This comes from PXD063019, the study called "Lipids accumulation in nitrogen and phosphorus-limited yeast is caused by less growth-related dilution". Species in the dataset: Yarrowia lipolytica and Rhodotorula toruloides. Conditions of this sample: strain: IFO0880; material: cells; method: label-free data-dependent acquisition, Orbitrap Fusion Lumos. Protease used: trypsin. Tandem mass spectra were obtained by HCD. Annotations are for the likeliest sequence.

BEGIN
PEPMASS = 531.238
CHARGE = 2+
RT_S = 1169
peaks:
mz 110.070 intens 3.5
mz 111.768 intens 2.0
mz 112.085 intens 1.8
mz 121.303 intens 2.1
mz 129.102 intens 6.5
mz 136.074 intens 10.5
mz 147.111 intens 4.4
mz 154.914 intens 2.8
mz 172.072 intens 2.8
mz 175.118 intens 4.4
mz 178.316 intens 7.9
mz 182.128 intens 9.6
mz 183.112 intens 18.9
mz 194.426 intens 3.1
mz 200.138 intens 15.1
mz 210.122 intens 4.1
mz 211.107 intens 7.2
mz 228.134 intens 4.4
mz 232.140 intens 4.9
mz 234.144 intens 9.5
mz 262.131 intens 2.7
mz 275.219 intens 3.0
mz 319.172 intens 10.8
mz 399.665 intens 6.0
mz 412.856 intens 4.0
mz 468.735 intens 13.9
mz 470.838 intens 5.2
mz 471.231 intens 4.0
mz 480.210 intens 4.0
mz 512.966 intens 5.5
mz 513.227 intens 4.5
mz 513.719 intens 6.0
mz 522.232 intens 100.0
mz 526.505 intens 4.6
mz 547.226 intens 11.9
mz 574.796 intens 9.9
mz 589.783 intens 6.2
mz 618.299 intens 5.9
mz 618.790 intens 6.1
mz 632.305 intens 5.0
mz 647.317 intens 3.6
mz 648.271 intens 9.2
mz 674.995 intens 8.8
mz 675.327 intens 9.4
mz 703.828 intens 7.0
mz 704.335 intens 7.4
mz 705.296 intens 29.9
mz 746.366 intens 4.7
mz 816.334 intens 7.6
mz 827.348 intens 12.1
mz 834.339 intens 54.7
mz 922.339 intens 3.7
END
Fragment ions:
  522.23 p-H2O++
  834.34 y7+
  705.30 y6+
  200.14 a2+
  547.23 y4+
  319.17 y3+
  648.27 y5+
  816.33 y7-H2O+
  211.11 b2-NH3+
  232.14 y2+
  175.12 y1+
  228.13 b2+
  210.12 b2-H2O+
  112.09 R-NH3 immonium
Suggested sequence: QVEGTC(nem)SGR (confidence 99%)
Calculated mass: 1060.4608 Da; Explained intensity: 53%; Cleavages seen: 7 of 8; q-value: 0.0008; Measured neutral mass: 1060.461 Da; Stretches of unproven order: Q1-V2